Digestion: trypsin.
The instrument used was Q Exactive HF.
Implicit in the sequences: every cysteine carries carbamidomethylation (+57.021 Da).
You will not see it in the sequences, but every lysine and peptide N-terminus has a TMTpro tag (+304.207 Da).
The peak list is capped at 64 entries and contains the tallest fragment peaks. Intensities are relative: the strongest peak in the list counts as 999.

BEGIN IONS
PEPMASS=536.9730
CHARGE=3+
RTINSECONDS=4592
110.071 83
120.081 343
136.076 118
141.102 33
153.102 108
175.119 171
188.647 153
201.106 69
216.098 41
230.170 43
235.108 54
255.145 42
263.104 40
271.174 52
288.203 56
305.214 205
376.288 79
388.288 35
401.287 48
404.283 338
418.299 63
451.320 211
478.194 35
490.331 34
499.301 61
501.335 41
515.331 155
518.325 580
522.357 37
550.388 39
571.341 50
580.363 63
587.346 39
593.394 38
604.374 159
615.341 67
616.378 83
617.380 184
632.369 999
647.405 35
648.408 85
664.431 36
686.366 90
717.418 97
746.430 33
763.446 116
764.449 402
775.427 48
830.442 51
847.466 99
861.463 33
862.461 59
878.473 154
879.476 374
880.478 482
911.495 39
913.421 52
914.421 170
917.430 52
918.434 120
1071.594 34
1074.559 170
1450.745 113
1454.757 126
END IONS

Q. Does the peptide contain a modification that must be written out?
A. No, there is none to report.

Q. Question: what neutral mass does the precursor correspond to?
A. Take the m/z, subtract 1.00728, multiply what remains by 3, and you get 1607.897 Da.

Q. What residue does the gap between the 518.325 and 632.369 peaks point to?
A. They sit 114.044 apart, and that matches asparagine (N) (residue mass 114.043).

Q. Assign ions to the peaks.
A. immonium F (120.081), y1 (175.119), TN internal (216.098), DF-CO internal (235.108), DF internal (263.104), y2-NH3 (271.174), y2 (288.203), whole tag (305.214), a1 (376.288), y3 (401.287), b1 (404.283), DFTN internal (478.194), a2 (490.331), y4 (515.331), b2 (518.325), a3 (604.374), b3-NH3 (615.341), y5 (616.378), b3 (632.369), y6 (763.446), y7 (878.473), y9-NH3 (1074.559)

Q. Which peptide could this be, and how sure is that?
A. VNNVDFTNIIR
Estimated confidence: 0.99

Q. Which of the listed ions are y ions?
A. y1, y2, y3, y4, y5, y6 and y7.